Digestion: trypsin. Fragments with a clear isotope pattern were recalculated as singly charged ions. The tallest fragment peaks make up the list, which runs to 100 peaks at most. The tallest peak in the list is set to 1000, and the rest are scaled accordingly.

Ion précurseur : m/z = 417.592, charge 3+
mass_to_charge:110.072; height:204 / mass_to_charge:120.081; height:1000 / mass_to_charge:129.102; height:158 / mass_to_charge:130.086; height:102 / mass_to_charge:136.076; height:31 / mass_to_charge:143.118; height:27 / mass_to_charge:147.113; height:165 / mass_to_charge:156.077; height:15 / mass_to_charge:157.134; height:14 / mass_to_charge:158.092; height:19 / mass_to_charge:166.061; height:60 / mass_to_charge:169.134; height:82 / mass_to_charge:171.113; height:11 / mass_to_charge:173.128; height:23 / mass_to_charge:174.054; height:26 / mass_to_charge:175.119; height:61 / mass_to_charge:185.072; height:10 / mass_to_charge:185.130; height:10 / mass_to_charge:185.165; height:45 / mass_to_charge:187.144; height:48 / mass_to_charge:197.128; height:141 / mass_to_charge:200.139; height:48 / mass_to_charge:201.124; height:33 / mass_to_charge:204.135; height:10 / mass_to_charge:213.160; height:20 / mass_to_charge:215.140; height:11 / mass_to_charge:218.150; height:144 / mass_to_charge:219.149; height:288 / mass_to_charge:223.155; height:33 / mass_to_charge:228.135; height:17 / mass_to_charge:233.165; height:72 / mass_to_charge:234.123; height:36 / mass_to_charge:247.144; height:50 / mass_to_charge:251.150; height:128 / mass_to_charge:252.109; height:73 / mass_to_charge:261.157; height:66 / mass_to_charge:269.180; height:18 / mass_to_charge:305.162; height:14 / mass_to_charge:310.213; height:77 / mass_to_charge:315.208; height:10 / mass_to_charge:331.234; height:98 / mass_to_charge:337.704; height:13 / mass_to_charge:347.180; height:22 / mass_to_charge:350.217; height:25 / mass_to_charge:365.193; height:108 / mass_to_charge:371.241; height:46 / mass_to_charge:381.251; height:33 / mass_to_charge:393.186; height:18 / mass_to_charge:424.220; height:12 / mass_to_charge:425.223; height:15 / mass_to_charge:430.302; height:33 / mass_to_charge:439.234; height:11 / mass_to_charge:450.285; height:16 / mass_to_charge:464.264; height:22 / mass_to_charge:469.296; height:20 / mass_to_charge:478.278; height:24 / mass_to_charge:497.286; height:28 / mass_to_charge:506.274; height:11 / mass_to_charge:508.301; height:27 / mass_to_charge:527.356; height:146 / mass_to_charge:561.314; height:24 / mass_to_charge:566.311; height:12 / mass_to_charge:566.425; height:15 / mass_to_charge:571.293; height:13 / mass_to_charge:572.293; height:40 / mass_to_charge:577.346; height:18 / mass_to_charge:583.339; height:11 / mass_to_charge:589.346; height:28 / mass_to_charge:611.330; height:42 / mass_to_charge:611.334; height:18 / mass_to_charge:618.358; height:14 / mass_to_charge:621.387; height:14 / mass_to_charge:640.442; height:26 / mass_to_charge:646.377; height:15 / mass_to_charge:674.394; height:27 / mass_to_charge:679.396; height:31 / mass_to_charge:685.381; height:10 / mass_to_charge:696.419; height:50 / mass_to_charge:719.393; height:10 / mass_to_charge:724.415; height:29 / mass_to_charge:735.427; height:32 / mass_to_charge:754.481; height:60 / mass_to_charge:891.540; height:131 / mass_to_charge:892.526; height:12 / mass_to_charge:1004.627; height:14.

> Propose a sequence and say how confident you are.
FVIHNLPVIAK [almost certain, 99%]

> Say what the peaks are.
120.081 Imm-F | 219.149 a2 | 110.072 Imm-H | 147.113 y1 | 129.102 y1-H2O | 527.356 y5 | 218.150 y2 | 197.128 internal-PV | 891.540 y8 | 251.150 internal-IH | 365.193 internal-IHN | 130.086 y1-NH3 | 331.234 y3 | 169.134 internal-PV-CO | 310.213 internal-LPV | 252.109 internal-HN | 754.481 y7 | 247.144 b2 | 696.419 a6 | 200.139 y2-H2O | 185.165 internal-VI-CO | 611.330 b5 | 430.302 y4 | 223.155 internal-IH-CO | 381.251 internal-PVIA | 201.124 y2-NH3 | 724.415 b6 | 497.286 b4 | 640.442 y6 | 350.217 internal-VIH | 478.278 internal-IHNL | 464.264 internal-VIHN | 213.160 internal-VI | 469.296 a4 | 228.135 internal-NL | 1004.627 y9 | 157.134 internal-IA-CO | 583.339 a5 | 185.130 internal-IA

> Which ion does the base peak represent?
m/z 120.081 is labelled Imm-F, which refers to the immonium ion of phenylalanine.

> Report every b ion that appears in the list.
b2, b4, b5 and b6.

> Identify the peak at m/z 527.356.
Peak at m/z 527.356, assigned y5: the last 5 residues (PVIAK), charge 1+.